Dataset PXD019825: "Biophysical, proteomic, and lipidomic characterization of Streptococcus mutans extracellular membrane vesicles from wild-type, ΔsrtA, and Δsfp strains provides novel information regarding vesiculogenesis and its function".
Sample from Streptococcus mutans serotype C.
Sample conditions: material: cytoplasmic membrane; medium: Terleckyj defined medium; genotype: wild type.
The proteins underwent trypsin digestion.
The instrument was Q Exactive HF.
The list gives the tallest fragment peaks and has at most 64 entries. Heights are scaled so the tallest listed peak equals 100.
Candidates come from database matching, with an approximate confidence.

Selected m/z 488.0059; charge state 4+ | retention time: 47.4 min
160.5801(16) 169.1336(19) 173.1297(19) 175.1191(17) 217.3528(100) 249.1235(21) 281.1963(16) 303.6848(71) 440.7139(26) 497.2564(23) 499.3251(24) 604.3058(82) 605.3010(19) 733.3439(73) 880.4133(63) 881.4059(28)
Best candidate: GKITVDQDVIFEN(deam)GEKR
Confidence in the match: 80%
Competing matches: other (prob. 20%)
Measured neutral mass: 1947.994 Da
Labelled peaks: 175.12 is y1, 281.20 is b3-18, 440.71 is y7^2+, 497.26 is y8^2+, 499.33 is b5, 604.31 is y5, 733.34 is y6, 880.41 is y7